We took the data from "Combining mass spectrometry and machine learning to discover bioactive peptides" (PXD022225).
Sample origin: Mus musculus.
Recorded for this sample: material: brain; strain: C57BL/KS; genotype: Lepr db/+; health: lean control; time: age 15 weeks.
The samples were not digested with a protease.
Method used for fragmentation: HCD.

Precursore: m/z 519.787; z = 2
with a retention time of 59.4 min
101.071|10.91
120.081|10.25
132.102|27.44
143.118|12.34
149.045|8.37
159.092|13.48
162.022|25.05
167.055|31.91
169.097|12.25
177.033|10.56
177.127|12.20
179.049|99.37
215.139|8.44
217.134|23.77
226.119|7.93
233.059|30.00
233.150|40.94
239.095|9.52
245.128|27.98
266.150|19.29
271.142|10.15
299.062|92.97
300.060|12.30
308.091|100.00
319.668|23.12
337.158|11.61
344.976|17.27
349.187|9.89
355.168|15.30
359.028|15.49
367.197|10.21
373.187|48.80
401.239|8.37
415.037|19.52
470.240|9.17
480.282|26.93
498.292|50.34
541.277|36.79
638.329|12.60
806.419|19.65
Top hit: PFQPAPPATL (prob. 99%)
Formula: C50H75N11O13 | Theoretical neutral mass: 1037.5546 Da | Bond coverage: 7 of 9 | Source protein: Epsin-1 (Epn1, Q80VP1) | Protein positions: 518-527 | Neutral mass: 1037.559 Da | Stretches of unproven order: P1-F2, P7-A8
Annotation:
101.071|10.91 = imm Q
120.081|10.25 = imm F
132.102|27.44 = y1
143.118|12.34 = ?
149.045|8.37 = ?
159.092|13.48 = ?
162.022|25.05 = ?
167.055|31.91 = ?
169.097|12.25 = ?
177.033|10.56 = ?
177.127|12.20 = ?
179.049|99.37 = ?
215.139|8.44 = y2-H2O
217.134|23.77 = a2
226.119|7.93 = ?
233.059|30.00 = ?
233.150|40.94 = y2
239.095|9.52 = ?
245.128|27.98 = b2
266.150|19.29 = internal-PAP
271.142|10.15 = ?
299.062|92.97 = ?
300.060|12.30 = ?
308.091|100.00 = ?
319.668|23.12 = ?
337.158|11.61 = ?
344.976|17.27 = ?
349.187|9.89 = ?
355.168|15.30 = ?
359.028|15.49 = ?
367.197|10.21 = internal-PPAT
373.187|48.80 = b3
401.239|8.37 = y4
415.037|19.52 = ?
470.240|9.17 = b4
480.282|26.93 = y5-H2O
498.292|50.34 = y5
541.277|36.79 = b5
638.329|12.60 = b6
806.419|19.65 = b8